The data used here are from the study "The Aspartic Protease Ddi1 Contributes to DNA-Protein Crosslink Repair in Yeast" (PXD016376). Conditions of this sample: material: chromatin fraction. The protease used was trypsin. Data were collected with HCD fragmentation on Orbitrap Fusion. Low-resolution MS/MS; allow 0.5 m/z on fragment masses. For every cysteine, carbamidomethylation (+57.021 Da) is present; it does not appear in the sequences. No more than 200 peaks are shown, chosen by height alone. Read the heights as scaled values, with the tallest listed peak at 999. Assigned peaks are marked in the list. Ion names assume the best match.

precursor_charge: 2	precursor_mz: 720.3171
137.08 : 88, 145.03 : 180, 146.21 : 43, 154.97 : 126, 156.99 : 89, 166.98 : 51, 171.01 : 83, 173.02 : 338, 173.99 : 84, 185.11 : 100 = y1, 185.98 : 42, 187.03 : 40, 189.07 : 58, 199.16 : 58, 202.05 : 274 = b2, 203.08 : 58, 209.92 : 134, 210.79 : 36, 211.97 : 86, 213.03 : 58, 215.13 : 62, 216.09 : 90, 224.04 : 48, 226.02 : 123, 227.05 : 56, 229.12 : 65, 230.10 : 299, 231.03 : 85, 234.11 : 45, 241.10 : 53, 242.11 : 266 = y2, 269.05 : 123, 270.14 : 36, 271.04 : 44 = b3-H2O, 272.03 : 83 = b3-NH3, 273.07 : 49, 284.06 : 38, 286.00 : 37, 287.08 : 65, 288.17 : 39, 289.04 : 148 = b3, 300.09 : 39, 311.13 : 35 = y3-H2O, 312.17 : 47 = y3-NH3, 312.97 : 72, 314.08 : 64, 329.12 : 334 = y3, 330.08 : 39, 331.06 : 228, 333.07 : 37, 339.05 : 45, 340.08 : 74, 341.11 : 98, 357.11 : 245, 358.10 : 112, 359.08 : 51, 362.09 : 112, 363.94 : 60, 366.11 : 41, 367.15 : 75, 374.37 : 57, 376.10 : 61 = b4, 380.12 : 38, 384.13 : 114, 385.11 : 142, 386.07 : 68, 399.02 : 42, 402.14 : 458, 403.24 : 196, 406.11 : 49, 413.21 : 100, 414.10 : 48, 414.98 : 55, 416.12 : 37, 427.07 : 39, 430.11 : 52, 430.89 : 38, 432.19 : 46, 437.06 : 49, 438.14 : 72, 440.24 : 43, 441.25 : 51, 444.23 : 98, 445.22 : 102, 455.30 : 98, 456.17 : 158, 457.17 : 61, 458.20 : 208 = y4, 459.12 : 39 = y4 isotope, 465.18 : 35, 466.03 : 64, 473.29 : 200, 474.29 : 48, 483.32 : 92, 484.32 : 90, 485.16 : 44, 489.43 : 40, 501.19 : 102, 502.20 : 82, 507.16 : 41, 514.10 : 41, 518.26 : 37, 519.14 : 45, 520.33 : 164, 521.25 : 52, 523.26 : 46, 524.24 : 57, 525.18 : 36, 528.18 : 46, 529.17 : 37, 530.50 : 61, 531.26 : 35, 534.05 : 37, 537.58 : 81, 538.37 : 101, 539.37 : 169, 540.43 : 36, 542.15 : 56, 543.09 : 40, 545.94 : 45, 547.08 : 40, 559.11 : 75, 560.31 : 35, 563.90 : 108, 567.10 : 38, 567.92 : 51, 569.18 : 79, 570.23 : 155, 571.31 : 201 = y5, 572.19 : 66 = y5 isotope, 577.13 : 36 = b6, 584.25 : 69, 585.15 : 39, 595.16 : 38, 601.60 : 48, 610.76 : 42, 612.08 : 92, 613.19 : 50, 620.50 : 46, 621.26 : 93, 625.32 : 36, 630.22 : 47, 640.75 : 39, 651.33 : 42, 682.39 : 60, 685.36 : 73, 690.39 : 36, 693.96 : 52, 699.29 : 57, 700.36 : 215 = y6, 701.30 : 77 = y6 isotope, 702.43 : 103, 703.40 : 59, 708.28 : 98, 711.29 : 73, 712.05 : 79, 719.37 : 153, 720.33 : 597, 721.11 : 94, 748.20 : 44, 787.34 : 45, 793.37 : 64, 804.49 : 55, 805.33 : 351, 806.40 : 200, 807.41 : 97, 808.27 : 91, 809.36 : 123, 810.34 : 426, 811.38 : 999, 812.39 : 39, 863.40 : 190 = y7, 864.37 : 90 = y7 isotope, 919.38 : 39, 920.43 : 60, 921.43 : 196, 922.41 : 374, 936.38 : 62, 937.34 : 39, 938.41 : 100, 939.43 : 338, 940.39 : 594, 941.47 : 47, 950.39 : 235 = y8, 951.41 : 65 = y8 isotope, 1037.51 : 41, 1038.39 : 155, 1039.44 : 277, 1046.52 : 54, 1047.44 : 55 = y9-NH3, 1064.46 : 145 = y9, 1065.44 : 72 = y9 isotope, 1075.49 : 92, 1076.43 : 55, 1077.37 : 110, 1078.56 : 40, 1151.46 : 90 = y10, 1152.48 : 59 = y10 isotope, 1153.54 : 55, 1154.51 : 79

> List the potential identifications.
SNSSNSYELESGR(+10)
Confidence in the match: 99%

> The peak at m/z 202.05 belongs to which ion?
The signal at m/z 202.05 is annotated b2: the first 2 residues (SN), charge 1+.

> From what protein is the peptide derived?
Low-affinity glucose transporter HXT1 (HXT1, P32465), residues 13 to 25.

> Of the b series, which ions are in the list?
b2, b3, b4 and b6.